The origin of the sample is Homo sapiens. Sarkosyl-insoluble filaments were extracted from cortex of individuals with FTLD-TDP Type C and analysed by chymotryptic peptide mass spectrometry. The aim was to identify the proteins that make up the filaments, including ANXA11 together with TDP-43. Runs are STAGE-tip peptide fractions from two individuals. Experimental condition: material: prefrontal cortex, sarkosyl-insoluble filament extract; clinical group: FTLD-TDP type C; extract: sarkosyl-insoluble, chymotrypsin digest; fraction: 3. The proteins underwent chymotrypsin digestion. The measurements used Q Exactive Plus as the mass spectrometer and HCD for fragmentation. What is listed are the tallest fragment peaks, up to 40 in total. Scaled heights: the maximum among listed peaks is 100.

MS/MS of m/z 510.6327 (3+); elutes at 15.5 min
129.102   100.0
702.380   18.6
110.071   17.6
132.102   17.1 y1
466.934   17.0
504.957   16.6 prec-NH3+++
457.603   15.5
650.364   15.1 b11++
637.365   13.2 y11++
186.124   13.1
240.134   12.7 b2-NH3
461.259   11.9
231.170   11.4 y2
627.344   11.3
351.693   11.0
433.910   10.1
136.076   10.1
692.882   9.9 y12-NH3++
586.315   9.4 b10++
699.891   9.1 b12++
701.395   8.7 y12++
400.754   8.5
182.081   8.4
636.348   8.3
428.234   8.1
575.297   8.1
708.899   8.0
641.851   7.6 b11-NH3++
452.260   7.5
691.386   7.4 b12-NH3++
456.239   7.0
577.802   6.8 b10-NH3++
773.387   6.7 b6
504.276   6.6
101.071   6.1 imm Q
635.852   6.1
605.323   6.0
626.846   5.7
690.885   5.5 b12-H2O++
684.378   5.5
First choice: KQMQEKKNVGKVL - 99%
Modifications: none; Monoisotopic mass: 1528.8759 Da; Matched intensity: 33%; Protein: Synaptic vesicle membrane protein VAT-1 homolog (VAT1, Q99536); Protein positions: 372-384; Protein's organism: Homo sapiens; Measured neutral mass: 1528.876 Da; Termini: one end was not made by the enzyme